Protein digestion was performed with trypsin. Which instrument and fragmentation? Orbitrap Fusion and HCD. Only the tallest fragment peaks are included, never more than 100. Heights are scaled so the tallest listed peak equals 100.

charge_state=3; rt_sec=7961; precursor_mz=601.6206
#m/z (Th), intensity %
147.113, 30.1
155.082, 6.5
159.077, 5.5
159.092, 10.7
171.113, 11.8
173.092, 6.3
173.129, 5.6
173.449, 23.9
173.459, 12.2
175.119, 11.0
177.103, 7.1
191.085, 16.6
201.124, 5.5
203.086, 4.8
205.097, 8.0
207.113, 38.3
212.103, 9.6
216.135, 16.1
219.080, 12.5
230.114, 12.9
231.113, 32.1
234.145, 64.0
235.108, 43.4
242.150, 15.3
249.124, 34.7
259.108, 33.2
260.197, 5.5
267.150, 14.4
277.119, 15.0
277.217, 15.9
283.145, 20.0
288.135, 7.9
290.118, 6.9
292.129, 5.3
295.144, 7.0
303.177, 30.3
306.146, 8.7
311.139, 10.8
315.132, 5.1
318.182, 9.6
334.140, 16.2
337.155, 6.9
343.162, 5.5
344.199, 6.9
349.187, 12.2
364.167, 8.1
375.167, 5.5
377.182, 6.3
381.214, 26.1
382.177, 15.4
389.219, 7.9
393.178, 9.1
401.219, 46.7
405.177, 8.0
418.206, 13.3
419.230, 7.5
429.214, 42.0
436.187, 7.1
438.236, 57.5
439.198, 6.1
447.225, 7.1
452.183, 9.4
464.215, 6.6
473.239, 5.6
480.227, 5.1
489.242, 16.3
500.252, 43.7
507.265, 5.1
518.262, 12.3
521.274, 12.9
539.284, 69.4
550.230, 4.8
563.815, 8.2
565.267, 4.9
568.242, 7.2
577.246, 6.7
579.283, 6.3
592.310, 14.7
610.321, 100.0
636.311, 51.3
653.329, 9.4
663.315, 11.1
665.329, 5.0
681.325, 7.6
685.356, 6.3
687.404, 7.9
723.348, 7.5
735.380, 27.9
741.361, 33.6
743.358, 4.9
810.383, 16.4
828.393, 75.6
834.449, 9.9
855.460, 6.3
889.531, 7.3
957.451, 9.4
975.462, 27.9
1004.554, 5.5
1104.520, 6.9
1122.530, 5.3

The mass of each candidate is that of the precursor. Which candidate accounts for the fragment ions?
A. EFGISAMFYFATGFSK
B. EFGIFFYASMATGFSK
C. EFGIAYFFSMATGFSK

Best fit: C
In terms of matched b and y ions, the counts are 9 for A, 12 for B and 15 for C.

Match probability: 0.99
Matched peaks:
147.113	y1
155.082	int AT-H2O
159.077	int TG
171.113	int GI
173.092	int AT
177.103	int FG-CO
191.085	int SM-CO
203.086	int MA
205.097	int FG
207.113	int AY-CO
216.135	y2-H2O
219.080	int SM
234.145	y2
235.108	int AY
242.150	int GIA
249.124	a2
259.108	b2-H2O
267.150	int FF-CO
277.119	b2
283.145	int YF-CO
290.118	int SMA
292.129	int GFS
295.144	int FF
306.146	a3
311.139	int YF
318.182	int FGI
334.140	b3
377.182	int ATGF
381.214	y3
382.177	int AYF
389.219	int FGIA
393.178	int TGFS
419.230	a4
429.214	b4-H2O
438.236	y4
447.225	b4
500.252	b5-H2O
518.262	b5
521.274	y5-H2O
539.284	y5
592.310	y6-H2O
610.321	y6
653.329	a6
663.315	b6-H2O
681.325	b6
723.348	y7-H2O
741.361	y7
810.383	b7-H2O
828.393	b7
957.451	b8-H2O
975.462	b8
1104.520	y10-H2O
1122.530	y10
Another precursor seems to contribute: TQLNDIIGLVVFADAGR, 3+, precursor 601.33. Ions: y1 175.119, b2 230.114, y3 303.177, y4 418.206, y5 489.242, y6 636.311, b6 685.356, y7 735.380, y8 834.449, b8 855.460, y10 1004.554